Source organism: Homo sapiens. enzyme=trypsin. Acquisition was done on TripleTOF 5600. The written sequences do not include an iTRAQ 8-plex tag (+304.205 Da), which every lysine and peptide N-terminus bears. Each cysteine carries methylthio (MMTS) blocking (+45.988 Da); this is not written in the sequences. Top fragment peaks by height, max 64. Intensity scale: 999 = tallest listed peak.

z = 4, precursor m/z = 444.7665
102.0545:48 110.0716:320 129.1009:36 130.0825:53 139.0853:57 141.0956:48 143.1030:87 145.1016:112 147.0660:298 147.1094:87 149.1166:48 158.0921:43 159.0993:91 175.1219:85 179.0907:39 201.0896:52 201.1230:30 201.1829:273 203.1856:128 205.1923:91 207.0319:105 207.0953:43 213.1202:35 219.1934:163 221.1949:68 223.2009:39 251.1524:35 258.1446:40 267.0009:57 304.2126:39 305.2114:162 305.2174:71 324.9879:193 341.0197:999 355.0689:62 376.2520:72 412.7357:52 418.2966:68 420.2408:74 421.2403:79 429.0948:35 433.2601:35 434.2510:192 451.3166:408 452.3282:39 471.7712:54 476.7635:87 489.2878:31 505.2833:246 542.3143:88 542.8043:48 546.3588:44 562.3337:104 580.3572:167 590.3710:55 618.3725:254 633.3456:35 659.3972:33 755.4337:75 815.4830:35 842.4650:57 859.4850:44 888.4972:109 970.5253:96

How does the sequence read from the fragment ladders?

Precursor m/z = 444.7665, charge = 4+, neutral mass = 1775.037 Da.

b ladder from the N-terminus, baseline proton = 1.007:
b1 434.2510: +433.2437 = E with the terminal +304.21
b2 505.2833: +71.0323 = A
b3 618.3725: +113.0892 = L/I
b4 755.4337: +137.0612 = H
b5 842.4650: +87.0313 = S
b6 970.5253: +128.0603 = Q
Final b -> MH+ less water: 787.51 = an open gap

Together the steps give EALHSQ<gap 787.51>, with each open stretch written as its mass. I and L are not distinguished.

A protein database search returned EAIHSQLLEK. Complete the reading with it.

LLEK[iTRAQ8plex] weighs 787.511, for the gap of 787.51.
Whole peptide: calculated 1775.040 Da, measured 1775.037.

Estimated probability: 99%
Assigned peaks:
  451.3166 y1
  580.3572 y2
  434.2510 b1
  505.2833 b2
  618.3725 b3
  755.4337 b4
  842.4650 b5
  970.5253 b6
  542.3143 b7²⁺
  412.7357 b5-H2O²⁺
  476.7635 b6-H2O²⁺
  590.3710 a3
  102.0545 imm(E)
  110.0716 imm(H)
  305.2114 tag ion